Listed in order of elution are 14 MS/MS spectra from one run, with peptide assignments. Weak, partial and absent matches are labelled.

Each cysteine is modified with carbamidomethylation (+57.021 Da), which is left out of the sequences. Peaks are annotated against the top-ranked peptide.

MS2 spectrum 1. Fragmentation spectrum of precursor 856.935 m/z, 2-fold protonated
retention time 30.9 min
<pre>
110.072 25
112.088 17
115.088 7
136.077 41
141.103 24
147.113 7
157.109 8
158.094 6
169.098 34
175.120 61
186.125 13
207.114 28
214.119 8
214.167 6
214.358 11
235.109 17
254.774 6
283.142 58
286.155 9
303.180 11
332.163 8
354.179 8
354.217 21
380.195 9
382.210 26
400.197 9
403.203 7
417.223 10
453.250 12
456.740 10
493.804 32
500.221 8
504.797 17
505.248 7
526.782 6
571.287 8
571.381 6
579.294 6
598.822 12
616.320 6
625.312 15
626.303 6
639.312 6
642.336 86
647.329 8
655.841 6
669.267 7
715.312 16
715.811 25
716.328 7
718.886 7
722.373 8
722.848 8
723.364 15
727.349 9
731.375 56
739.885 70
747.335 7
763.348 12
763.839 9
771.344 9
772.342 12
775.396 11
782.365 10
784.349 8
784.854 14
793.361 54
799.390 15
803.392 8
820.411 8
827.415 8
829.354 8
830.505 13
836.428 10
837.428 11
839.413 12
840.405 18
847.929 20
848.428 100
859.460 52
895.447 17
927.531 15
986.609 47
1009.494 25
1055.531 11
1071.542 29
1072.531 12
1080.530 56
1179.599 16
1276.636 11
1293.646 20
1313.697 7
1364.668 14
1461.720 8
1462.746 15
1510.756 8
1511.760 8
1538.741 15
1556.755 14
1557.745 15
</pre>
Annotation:
y1 +R	175.120
y2 +Q	303.180
y3 +N	417.223
y6 +PGA	642.336
y8(2+) +NR	456.740
y11(2+) +VAN	598.822
y12(2+) +N	655.841
y14(2+) +PA	739.885
y15(2+) +A	775.396
b2 +YA	235.109
b3 +P	332.163
b4 +A	403.203
b6 +NV	616.320
b10	1071.542
b15	1538.741
y1-H2O	157.109
y1-NH3	158.094
y2-NH3	286.155
y3-NH3	400.197
y6-NH3	625.312
y8-NH3	895.447
y9-NH3	1009.494
y9-NH3(2+)	505.248
y10-NH3	1080.530
y11-NH3	1179.599
y12-NH3	1293.646
y12-NH3(2+)	647.329
y13-NH3	1364.668
y14-NH3	1461.720
y14-NH3(2+)	731.375
b5-NH3	500.221
a2	207.114
a15	1510.756
precursor-H2O(2+)	847.929
precursor-NH3(2+)	848.428
int(AP-CO)	141.103
int(AP)	169.098
int(NV-CO)	186.125
int(NV)	214.119
int(PAN)	283.142
int(APAN)	354.179
int(PANV)	382.210
int(PANVA)	453.250
immonium R-NH3	112.088
immonium Y	136.077
a15 13C	1511.760
Top candidate: YAPANVANNRPGANQR (confident)
Protein: Serine/threonine-protein phosphatase (GLC7, Q59N42) | Organism: Candida albicans | Order taken from the database: A7-N8, N9-R10, P11-A13

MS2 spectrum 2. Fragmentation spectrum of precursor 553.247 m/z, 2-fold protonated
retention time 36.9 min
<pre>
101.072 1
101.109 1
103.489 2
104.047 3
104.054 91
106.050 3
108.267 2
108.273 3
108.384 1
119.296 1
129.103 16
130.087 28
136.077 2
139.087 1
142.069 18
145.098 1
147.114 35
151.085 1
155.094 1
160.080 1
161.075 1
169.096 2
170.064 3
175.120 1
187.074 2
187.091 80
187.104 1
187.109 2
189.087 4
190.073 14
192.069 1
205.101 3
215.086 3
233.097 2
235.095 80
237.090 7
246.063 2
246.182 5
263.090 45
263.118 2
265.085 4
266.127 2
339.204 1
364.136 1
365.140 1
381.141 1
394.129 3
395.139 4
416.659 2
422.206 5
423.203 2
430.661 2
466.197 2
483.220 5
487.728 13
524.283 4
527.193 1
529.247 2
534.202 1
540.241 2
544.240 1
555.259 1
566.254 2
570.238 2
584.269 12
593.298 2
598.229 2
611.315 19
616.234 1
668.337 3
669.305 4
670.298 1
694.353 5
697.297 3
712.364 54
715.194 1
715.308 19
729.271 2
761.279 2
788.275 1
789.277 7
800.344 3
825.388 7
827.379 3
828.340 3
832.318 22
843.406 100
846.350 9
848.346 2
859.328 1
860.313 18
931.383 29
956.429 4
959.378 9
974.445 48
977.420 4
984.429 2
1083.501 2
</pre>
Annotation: no assignments
Top candidate: no peptide assigned

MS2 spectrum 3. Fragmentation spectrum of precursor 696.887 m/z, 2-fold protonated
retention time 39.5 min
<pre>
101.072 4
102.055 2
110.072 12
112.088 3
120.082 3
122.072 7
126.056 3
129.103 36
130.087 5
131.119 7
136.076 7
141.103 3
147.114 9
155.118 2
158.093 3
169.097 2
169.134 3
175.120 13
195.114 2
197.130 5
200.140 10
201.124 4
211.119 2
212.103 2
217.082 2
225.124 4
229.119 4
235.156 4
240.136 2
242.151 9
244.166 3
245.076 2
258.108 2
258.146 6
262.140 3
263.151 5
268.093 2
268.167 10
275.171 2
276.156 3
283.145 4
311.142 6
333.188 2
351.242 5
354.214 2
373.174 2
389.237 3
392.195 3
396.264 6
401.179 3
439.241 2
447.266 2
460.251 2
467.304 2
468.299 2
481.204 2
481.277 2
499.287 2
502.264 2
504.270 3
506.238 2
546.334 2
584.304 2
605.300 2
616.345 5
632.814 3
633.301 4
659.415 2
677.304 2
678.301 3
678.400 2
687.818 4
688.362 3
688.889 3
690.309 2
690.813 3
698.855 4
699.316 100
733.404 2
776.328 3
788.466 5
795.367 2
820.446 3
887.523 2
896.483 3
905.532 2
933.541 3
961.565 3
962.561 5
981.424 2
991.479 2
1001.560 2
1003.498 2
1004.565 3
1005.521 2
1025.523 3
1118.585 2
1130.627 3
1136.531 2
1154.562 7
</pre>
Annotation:
y1 +K	147.114
y2 +Q	275.171
y4 +AN	460.251
b4	439.241
b8	820.446
b9 +I	933.541
b10 +A	1004.565
b11 +N	1118.585
y1-H2O	129.103
y1-NH3	130.087
y2-NH3	258.146
b2-NH3	211.119
a9	905.532
precursor-NH3(2+)	688.362
immonium Q	101.072
immonium R-NH3	112.088
Top candidate: ARPNPGNLIANQK (tentative)

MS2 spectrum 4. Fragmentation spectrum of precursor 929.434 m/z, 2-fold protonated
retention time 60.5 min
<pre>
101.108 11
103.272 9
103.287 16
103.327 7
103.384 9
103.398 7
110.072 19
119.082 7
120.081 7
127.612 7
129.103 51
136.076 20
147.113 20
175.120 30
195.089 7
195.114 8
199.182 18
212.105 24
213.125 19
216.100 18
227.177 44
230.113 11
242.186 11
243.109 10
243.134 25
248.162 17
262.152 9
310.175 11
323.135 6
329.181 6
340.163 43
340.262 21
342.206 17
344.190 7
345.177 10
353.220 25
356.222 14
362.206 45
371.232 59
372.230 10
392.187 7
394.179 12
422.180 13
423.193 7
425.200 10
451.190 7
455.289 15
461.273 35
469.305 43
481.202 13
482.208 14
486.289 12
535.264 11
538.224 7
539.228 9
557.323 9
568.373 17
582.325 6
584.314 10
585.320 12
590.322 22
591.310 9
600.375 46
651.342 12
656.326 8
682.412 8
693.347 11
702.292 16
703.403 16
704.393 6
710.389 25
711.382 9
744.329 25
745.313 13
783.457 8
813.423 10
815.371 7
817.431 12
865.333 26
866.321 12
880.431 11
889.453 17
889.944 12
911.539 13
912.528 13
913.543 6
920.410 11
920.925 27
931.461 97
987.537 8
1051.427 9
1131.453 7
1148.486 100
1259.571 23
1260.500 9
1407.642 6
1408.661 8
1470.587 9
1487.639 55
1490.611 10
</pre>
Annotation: no assignments
Top candidate: unknown

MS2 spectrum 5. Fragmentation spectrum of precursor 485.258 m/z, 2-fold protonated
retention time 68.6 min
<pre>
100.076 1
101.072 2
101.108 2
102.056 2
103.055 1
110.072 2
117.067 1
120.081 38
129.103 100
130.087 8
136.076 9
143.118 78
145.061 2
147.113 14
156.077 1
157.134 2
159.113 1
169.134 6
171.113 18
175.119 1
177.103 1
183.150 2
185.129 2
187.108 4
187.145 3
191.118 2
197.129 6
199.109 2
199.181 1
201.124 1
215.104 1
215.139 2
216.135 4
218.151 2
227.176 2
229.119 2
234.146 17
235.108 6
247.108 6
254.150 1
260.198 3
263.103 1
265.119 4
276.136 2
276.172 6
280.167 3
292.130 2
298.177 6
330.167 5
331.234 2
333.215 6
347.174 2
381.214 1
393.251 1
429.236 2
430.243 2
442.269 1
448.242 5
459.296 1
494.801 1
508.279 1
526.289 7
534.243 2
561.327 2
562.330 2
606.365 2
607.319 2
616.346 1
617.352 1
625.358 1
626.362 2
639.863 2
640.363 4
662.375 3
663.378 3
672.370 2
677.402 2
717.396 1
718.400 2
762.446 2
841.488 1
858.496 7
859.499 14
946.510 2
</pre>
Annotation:
y1 +K	147.113
y2 +A	218.151
y3 +L	331.234
y4 +Q	459.296
y5 +F	606.365
y6 +A	677.402
y1-H2O	129.103
y1-NH3	130.087
y2-NH3	201.124
y4-NH3	442.269
a1	102.056
a2	265.119
immonium Q	101.072
immonium K	101.108
immonium F	120.081
immonium Y	136.076
Top candidate: EYAFQLAK (fairly confident)
Protein: Very-long-chain 3-oxoacyl-CoA reductase (CAALFM_CR06070WA, Q59V93) | Organism: Candida albicans | Order taken from the database: E1-Y2

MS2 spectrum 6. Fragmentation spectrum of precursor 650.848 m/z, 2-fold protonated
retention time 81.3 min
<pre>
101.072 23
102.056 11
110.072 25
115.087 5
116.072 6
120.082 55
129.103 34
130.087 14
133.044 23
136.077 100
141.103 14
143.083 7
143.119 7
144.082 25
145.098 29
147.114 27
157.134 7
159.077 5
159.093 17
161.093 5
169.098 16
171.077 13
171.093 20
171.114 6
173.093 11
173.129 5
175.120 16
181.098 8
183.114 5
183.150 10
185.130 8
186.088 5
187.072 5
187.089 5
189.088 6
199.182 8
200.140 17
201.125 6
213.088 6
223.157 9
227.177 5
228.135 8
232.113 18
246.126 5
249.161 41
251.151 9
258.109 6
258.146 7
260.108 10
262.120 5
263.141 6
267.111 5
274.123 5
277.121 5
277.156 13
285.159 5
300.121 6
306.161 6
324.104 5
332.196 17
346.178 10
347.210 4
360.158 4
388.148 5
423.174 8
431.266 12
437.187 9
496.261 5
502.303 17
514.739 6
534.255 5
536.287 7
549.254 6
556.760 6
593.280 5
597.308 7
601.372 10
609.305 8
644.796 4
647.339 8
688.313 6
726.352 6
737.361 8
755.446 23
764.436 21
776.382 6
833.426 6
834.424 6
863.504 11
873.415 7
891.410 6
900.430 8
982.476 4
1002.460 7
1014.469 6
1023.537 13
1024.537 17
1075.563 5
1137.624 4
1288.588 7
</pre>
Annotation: no assignments
Top candidate: no reliable match

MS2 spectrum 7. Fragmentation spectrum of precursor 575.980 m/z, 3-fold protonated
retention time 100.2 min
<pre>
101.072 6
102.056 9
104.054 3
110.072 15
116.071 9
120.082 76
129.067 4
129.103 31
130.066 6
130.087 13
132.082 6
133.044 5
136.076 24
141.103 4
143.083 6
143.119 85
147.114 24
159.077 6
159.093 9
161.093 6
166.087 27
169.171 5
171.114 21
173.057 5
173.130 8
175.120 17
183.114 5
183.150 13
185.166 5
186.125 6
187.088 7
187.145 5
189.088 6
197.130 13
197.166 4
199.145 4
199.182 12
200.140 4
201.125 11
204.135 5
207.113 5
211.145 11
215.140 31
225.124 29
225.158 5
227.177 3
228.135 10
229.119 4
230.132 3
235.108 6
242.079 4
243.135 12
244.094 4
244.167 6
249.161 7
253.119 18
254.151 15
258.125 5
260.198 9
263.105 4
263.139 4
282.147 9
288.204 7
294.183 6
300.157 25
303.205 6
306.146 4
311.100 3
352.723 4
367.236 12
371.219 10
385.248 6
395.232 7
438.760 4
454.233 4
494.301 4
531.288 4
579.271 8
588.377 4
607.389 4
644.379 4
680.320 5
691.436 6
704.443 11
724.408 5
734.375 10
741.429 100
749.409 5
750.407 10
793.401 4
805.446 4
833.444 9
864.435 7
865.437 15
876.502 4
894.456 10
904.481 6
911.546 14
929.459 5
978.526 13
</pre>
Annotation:
y1 +K	147.114
y2 +F	294.183
y3 +T	395.232
y4 +V	494.301
y5 +L	607.389
y6 +P	704.443
y6(2+)	352.723
b2 +ST	189.088
y1-H2O	129.103
y1-NH3	130.087
b5-NH3	454.233
a2	161.093
immonium F	120.082
immonium Y	136.076
Top candidate: STGKPYGPSFPLVTFK (fairly confident)
Protein: Homoserine O-acetyltransferase (MET2, Q5A948) | Organism: Candida albicans | Order taken from the database: S1-T2, G3-F10

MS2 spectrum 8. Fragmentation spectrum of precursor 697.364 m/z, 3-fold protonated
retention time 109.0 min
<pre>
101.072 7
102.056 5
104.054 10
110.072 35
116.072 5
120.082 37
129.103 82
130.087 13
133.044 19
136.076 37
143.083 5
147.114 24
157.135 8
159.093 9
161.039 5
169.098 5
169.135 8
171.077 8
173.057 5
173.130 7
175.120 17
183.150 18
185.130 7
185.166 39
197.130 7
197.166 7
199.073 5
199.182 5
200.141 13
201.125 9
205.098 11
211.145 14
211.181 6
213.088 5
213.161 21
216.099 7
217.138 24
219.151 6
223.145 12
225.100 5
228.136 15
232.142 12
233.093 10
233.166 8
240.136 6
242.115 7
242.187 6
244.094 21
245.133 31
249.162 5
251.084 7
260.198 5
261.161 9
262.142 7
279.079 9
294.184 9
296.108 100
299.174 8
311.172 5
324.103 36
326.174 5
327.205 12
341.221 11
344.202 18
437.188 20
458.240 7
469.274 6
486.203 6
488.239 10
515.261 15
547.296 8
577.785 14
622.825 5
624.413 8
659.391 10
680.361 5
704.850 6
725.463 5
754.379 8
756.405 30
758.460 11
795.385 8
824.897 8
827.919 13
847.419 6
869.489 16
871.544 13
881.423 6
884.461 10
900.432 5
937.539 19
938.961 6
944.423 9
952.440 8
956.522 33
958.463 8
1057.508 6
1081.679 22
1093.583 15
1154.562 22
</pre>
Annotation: no assignments
Top candidate: no reliable match

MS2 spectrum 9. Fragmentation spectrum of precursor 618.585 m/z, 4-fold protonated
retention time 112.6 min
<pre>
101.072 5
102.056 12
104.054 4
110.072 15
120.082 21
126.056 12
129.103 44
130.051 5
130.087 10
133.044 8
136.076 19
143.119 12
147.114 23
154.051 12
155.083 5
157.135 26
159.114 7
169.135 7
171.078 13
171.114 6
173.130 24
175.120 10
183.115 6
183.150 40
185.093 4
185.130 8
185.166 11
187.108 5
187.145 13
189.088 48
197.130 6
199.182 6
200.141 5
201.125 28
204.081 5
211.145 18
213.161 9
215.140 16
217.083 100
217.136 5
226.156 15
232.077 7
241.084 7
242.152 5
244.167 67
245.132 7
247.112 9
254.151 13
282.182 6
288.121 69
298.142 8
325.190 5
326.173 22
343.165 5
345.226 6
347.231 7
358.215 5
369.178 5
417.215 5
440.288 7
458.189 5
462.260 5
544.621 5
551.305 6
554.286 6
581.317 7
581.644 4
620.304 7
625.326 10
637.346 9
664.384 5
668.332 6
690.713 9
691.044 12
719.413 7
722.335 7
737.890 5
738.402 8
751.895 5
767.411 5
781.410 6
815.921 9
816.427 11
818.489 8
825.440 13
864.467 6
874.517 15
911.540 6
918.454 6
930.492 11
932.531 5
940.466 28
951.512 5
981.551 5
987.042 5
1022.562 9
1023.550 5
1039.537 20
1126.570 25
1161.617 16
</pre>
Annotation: no assignments
Top candidate: none found

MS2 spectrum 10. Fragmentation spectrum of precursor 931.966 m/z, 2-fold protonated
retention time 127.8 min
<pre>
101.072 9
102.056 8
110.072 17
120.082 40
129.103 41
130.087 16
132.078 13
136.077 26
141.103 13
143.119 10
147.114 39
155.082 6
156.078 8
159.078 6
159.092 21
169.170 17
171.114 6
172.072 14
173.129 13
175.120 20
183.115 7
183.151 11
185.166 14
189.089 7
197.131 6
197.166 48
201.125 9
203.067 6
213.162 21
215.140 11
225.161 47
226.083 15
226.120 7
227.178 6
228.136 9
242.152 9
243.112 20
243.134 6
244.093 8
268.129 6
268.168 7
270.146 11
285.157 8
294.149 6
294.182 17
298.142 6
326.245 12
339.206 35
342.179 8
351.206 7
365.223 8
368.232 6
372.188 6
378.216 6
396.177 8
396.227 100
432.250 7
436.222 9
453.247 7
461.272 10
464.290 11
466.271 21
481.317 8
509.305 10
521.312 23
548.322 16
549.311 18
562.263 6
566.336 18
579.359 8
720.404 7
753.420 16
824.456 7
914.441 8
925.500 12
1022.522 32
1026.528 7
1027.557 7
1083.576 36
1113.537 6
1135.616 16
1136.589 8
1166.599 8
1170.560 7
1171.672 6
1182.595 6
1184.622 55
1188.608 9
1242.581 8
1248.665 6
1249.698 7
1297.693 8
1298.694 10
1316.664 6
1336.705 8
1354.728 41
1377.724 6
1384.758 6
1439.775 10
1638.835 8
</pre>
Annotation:
y1 +K	147.114
y4 +NSL	461.272
y9	1022.522
y10 +I	1135.616
y11 +L	1248.665
y12 +E	1377.724
b2 +NQ	243.112
y1-H2O	129.103
y1-NH3	130.087
b2-NH3	226.083
immonium Q	101.072
immonium E	102.056
immonium F	120.082
Top candidate: NQNEELIGEEFVNSLK (leaning)

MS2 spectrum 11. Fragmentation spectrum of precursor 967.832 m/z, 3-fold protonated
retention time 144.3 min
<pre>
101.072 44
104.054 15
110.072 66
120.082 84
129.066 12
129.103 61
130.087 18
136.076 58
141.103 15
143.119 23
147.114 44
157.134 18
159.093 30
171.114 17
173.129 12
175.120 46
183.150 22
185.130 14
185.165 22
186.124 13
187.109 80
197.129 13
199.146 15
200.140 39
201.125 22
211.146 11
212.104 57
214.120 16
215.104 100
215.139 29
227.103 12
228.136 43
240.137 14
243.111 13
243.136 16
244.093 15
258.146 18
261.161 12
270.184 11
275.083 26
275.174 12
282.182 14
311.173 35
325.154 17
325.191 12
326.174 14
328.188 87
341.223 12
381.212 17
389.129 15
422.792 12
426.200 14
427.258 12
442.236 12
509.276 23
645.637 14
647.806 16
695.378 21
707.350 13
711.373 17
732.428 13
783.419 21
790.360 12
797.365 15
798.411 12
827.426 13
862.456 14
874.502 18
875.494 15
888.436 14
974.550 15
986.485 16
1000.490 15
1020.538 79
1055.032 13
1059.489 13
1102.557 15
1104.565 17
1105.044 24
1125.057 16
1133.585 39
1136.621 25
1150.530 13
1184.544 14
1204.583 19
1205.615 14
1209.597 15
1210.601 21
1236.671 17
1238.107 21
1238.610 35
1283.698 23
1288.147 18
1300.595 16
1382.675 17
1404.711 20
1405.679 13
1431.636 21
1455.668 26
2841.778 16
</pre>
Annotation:
y1 +K	147.114
y3 +AY	381.212
y4 +Q	509.276
y6 +SV	695.378
y9 +PLD	1020.538
y21(2+)	1209.597
y22(2+) +G	1238.107
b2 +DV	215.104
b3 +I	328.188
b4 +V	427.258
y1-H2O	129.103
y1-NH3	130.087
b12-H2O	1238.610
b24-NH3(2+)	1288.147
a2	187.109
int(VGG)	214.120
int(GGL)	228.136
int(IVG)	270.184
int(PLD)	326.174
immonium Q	101.072
immonium M	104.054
immonium H	110.072
immonium F	120.082
immonium Y	136.076
Top candidate: DVIVGGLYGHMNLDHFIPLDSVQAYK (fairly confident)
Protein: Endopolyphosphatase (PHM5, A0A1D8PQR0) | Organism: Candida albicans | Order taken from the database: D1-V2, G6-I17, P18-D20, S21-V22, A24-Y25

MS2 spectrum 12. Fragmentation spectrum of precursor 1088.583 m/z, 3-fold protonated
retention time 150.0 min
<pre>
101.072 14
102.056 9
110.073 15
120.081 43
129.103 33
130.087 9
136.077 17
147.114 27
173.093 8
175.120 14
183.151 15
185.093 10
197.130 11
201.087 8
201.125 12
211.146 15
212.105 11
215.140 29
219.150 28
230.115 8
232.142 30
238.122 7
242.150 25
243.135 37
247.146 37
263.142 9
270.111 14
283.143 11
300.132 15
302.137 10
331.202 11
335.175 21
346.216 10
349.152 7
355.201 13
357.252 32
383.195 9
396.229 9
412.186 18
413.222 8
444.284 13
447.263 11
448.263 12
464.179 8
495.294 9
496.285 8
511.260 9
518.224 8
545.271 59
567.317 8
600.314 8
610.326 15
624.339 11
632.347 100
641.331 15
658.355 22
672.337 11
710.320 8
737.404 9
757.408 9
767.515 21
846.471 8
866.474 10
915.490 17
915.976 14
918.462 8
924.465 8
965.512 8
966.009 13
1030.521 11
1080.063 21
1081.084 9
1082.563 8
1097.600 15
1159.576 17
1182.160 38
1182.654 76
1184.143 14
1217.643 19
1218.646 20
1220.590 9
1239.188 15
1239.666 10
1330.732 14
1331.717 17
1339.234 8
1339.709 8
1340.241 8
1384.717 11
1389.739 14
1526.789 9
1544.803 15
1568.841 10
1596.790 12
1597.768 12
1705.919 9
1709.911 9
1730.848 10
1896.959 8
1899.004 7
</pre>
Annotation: no assignments
Top candidate: none found

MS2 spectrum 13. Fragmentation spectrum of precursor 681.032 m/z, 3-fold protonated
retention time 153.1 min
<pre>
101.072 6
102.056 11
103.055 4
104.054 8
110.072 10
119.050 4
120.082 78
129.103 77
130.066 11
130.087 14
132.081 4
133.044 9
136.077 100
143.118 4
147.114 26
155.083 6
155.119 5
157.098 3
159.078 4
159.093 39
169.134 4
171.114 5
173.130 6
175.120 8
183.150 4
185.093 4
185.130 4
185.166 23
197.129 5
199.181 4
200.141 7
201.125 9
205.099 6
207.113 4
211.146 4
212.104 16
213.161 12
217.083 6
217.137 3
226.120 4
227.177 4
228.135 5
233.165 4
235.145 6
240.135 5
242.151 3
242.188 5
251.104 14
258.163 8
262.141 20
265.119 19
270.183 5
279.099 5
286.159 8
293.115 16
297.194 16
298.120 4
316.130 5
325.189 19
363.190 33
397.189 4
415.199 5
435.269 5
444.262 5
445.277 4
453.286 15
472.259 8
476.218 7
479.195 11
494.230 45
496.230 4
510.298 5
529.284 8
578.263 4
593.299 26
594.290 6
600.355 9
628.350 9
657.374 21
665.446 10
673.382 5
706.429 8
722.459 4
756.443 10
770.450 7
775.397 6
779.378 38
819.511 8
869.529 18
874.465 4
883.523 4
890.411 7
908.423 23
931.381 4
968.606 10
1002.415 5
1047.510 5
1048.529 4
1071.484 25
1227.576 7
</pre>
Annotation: no assignments
Top candidate: no confident match

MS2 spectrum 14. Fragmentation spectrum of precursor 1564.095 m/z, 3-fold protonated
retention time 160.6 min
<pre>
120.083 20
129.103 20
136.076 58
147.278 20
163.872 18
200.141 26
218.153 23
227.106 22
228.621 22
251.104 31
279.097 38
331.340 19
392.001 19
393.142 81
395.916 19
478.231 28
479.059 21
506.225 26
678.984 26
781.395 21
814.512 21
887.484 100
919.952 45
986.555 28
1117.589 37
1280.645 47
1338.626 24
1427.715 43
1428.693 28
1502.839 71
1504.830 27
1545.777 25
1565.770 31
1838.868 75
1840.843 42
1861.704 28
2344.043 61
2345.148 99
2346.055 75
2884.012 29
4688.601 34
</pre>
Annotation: no assignments
Top candidate: unassigned

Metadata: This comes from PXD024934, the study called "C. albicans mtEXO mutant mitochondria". Source organism: Candida albicans. Sample conditions: material: isolated mitochondria; extract: FASP trypsin digest. Protein digestion was performed with trypsin. These are HCD spectra acquired on LTQ Orbitrap Elite.